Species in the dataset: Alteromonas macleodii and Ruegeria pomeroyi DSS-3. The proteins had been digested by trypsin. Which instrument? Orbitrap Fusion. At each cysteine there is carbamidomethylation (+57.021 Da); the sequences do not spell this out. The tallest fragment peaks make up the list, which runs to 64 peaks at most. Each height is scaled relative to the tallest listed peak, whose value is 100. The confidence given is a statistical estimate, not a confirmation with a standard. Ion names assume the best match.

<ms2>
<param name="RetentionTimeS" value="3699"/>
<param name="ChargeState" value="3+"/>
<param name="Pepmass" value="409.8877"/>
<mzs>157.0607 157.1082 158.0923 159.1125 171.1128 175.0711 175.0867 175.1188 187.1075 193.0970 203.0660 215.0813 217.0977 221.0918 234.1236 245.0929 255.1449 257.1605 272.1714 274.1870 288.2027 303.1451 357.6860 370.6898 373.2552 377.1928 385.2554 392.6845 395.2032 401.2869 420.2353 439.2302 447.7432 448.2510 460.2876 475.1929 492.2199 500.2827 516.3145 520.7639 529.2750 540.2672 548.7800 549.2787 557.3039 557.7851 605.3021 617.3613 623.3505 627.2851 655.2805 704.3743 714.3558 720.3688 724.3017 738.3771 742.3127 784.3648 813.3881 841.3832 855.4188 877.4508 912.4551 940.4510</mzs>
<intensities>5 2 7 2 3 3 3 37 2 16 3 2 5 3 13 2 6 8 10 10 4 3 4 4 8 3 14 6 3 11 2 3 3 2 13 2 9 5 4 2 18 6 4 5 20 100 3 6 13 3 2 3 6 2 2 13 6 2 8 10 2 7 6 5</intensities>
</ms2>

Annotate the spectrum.
- y1 +R, 175.1188
- y2 +V, 274.1870
- y3 +V, 373.2552
- y4 +S, 460.2876
- y5 +Y, 623.3505
- y6 +D, 738.3771
- y7^2 +R, 447.7432
- y8^2 +Y, 529.2750
- y9^2 +G, 557.7851
- b2 +LG, 171.1128
- b5 +YRD, 605.3021
- y1-18, 157.1082
- y1-17, 158.0923
- y2-17, 257.1605
- y6-18, 720.3688
- y7-17, 877.4508
- y7-17^2, 439.2302
- y8-17^2, 520.7639
- y9-18^2, 548.7800
- int(SV-28), 159.1125
- int(SV), 187.1075
- int(GY-28), 193.0970
- int(GY), 221.0918
- int(GYR), 377.1928
- int(GYRD), 492.2199
- y9-18^2 13C, 549.2787

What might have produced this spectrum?
LGYRDYSVVR - near certain
Likely co-fragmented peptide: NFGDLPR, charge 2, m/z 409.71; its peaks: y2 272.1714, y3 385.2554, y4 500.2827, y5 557.3039, y6 704.3743